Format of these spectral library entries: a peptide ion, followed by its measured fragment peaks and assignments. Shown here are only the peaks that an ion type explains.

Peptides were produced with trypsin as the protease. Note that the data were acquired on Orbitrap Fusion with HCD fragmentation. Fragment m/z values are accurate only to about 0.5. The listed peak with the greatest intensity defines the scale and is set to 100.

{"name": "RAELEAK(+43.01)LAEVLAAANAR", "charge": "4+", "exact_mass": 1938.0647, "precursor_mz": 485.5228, "mzs": [157.09, 175.12, 246.19, 300.17, 343.25, 360.11, 421.22, 431.15, 470.23, 477.77, 502.22, 503.20, 513.40, 573.20, 574.24, 599.32, 669.29, 670.30, 686.29, 824.32, 841.42, 842.44, 937.39, 954.48, 955.50, 985.52, 1137.58, 1154.49, 1155.52], "intensities": [15, 12, 8, 14, 7, 26, 18, 63, 16, 18, 80, 18, 18, 100, 29, 23, 9, 23, 21, 12, 26, 10, 12, 11, 7, 7, 10, 20, 11], "label": ["y_1-H2O", "y_1", "y_2", "b_5²⁺", "y_3-NH3", "y_3", "b_7²⁺", "y_4", "b_4", "b_8²⁺", "y_5", "y_5 M+1", "b_9²⁺", "y_6", "y_6 M+1", "b_5", "y_7-NH3", "b_6", "y_7", "b_7-NH3", "b_7", "b_7 M+1", "b_8-NH3", "b_8", "b_8 M+1", "y_10", "b_10-NH3", "b_10", "b_10 M+1"]}
Conf.: 90%